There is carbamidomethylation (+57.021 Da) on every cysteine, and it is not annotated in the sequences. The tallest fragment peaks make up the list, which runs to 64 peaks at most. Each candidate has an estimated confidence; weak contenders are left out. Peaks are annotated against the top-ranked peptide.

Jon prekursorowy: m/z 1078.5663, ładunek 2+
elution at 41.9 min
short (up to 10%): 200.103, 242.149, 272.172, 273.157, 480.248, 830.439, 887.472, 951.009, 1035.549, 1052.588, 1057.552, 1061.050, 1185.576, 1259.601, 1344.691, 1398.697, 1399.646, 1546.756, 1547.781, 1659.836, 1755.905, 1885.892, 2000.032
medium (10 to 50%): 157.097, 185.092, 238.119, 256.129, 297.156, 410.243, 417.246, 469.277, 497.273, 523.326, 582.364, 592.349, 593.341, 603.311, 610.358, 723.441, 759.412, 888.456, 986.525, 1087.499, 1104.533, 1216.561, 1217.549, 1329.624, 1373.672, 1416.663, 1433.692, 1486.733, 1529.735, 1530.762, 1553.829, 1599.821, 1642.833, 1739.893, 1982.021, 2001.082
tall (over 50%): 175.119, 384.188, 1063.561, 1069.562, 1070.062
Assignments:
* 175.119 = y1
* 417.246 = y3
* 603.311 = y5
* 759.412 = y6
* 888.456 = y7
* 1104.533 = y9
* 1433.692 = y12
* 1546.756 = y13
* 830.439 = y14^2
* 951.009 = y16^2
* 986.525 = y17^2
* 185.092 = b2
* 256.129 = b3
* 384.188 = b4
* 497.273 = b5
* 610.358 = b6
* 723.441 = b7
* 1052.588 = b10
* 1553.829 = b14
* 1739.893 = b16
* 1982.021 = b18
* 1087.499 = y9-NH3
* 1216.561 = y10-NH3
* 1329.624 = y11-NH3
* 1416.663 = y12-NH3
* 1529.735 = y13-NH3
* 1642.833 = y14-NH3
* 1755.905 = y15-NH3
* 238.119 = b3-H2O
* 480.248 = b5-NH3
* 592.349 = b6-H2O
* 157.097 = a2
* 469.277 = a5
* 582.364 = a6
* 1069.562 = p-H2O^2
* 1070.062 = p-NH3^2
* 200.103 = internal AQ
* 242.149 = internal QI
* 297.156 = internal PAQ
* 410.243 = internal PAQI
* 523.326 = internal PAQIL
Match: SPAQILISLESEERGELER
How sure: very strong
Modified residues: none; Calculated mass: 2155.1121 Da; Precursor mass error: +2.8 ppm; Share of listed intensity explained: 78%; Backbone bonds with an ion: 12 of 18; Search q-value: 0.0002; Observed mass: 2155.118 Da; Order taken from the database: S1-P2, S8-E10, S11-E12, G15-E16, L17-E18

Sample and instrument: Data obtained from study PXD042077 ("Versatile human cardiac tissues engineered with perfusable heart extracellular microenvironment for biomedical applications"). Sample from Sus scrofa domesticus. The protease here was trypsin. Run on Q Exactive HF, fragmented with HCD.